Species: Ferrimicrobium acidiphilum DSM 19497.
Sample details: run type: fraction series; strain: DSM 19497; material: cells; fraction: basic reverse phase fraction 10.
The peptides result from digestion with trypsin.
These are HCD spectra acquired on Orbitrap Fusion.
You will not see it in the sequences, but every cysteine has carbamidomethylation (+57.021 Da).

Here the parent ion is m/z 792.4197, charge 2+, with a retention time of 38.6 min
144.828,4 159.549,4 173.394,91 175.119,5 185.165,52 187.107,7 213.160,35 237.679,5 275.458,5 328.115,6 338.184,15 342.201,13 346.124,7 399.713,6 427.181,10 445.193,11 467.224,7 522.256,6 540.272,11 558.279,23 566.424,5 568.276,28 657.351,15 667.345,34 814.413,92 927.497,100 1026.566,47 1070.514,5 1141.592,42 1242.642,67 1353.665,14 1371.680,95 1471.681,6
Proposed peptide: LVETDVIFVTEYR
Conf.: almost certain, 99%
Not ruled out: n/a
Mods: none; Formula: C73H114N16O23; Precursor error: +0.4 ppm; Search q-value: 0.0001; Protein: Large ribosomal subunit protein uL10 (rplJ, A0A0D8FWM3); Species: Ferrimicrobium acidiphilum; Neutral mass: 1582.825 Da; Order taken from the database: L1-V2
Identified fragments: {"175.119": "y1", "185.165": "a2", "213.160": "b2", "328.115": "internal-ETD-H2O", "338.184": "y2", "342.201": "b3", "346.124": "internal-ETD", "445.193": "internal-VETD", "467.224": "y3", "540.272": "b5-H2O", "558.279": "b5", "568.276": "y4", "657.351": "b6", "667.345": "y5", "814.413": "y6", "927.497": "y7", "1026.566": "y8", "1141.592": "y9", "1242.642": "y10", "1353.665": "y11-H2O", "1371.680": "y11"}